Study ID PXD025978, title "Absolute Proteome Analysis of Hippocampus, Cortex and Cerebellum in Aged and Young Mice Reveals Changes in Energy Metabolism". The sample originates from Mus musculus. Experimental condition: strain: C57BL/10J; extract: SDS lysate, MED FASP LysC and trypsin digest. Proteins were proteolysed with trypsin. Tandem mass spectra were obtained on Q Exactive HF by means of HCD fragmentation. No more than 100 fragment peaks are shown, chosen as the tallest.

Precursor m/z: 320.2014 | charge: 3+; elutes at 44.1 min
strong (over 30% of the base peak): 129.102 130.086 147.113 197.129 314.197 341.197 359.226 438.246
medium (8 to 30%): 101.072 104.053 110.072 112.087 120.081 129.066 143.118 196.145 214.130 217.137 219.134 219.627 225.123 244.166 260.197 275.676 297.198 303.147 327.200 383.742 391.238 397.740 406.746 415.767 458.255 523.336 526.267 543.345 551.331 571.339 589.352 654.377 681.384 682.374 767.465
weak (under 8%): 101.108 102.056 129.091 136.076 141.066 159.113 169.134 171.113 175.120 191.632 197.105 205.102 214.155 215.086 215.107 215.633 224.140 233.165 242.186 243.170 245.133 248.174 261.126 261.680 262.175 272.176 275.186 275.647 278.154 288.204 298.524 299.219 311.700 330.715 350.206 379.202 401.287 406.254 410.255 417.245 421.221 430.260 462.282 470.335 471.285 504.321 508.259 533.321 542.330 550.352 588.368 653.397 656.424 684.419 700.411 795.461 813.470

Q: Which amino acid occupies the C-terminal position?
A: That is lysine (K).

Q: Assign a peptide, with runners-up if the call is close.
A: QLGRIMLK
Chance of being right: 99%
Also possible: none in contention

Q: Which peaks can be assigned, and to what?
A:
* 101.072 = a1
* 101.108 = imm. K
* 104.053 = imm. M
* 112.087 = imm. R-NH3
* 129.102 = y1-H2O
* 130.086 = y1-NH3
* 143.118 = LG-CO internal
* 147.113 = y1
* 171.113 = LG internal
* 214.130 = GR internal
* 214.155 = a2
* 217.137 = IM-CO internal
* 219.134 = b4-H2O++
* 219.627 = b4-NH3++
* 224.140 = b2-H2O
* 225.123 = b2-NH3
* 242.186 = y2-H2O
* 243.170 = y2-NH3
* 245.133 = IM internal
* 260.197 = y2
* 275.676 = b5-H2O++
* 314.197 = prec-H2O+++
* 330.715 = y5++
* 341.197 = b6-H2O++
* 350.206 = b6++
* 359.226 = y6++
* 391.238 = y3
* 397.740 = b7-H2O++
* 406.746 = b7++
* 415.767 = y7++
* 438.246 = b4-NH3
* 458.255 = GRIM internal
* 504.321 = y4
* 550.352 = b5-H2O
* 551.331 = b5-NH3
* 681.384 = b6-H2O
* 682.374 = b6-NH3
* 795.461 = b7-NH3

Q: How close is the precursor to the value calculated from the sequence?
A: The error is +3.1 ppm, given a calculated m/z of 320.2004.

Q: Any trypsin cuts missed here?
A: The number of missed sites is 1: after R4.

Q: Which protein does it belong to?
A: Small nuclear ribonucleoprotein E (Snrpe, P62305), residues 73 to 80.

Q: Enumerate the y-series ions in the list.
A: y1, y2, y3, y4, y5, y6 and y7.